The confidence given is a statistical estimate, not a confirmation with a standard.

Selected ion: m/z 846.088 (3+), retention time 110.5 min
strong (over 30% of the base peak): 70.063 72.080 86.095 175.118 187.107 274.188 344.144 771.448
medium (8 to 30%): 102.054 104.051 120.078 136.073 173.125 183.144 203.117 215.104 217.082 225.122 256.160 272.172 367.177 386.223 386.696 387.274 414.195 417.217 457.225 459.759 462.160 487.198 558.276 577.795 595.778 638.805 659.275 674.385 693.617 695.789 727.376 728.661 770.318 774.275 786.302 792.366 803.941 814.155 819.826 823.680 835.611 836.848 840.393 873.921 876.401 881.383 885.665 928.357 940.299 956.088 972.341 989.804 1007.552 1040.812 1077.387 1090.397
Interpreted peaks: 175.118 = y(1) +R; 274.188 = y(2) +V; 387.274 = y(3) +L; 771.448 = y(6) +PWT; 386.223 = y(6)(2+); 459.759 = y(7)(2+) +F; 215.104 = b(2) +DV; 344.144 = b(3) +E; 457.225 = b(4) +I; 558.276 = b(5) +T; 873.921 = y(15)-18(2+); 187.107 = a(2); 840.393 = precursor-17(3+); 217.082 = internal TD; 70.063 = imm. P; 72.080 = imm. V; 86.095 = imm. L/I; 102.054 = imm. E; 104.051 = imm. M
Peptide call: DVEITDVQTTMVDGNFPWTLVR (prob. 90%)
Mods: none
Elemental formula: C112H174N28O37S
Matched intensity: 46%
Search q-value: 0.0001
From protein: Gluconate dehydratase (gnaD, I3R4V0)
Location: 36-57
Taxon: Haloferax mediterranei
Observed mass: 2535.242 Da
Order taken from the database: D1-V2, D6-N15, P17-T19

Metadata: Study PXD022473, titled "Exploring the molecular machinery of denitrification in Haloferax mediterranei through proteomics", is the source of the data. The sample derives from Haloferax mediterranei ATCC 33500. Experimental condition: strain: R-4 (ATCC 33500); material: membrane fraction (detergent micelles); genotype: wild type; treatment: anaerobic with 50 mM nitrate (denitrifying); time: 6 days anaerobic incubation; medium: 20% salt water with 0.5% yeast extract; extract: Triton X-100 solubilised membrane proteins; method: reversed-phase peptide LC, positive ESI QTOF, Auto MS/MS. Cleaved with trypsin. These are CID spectra.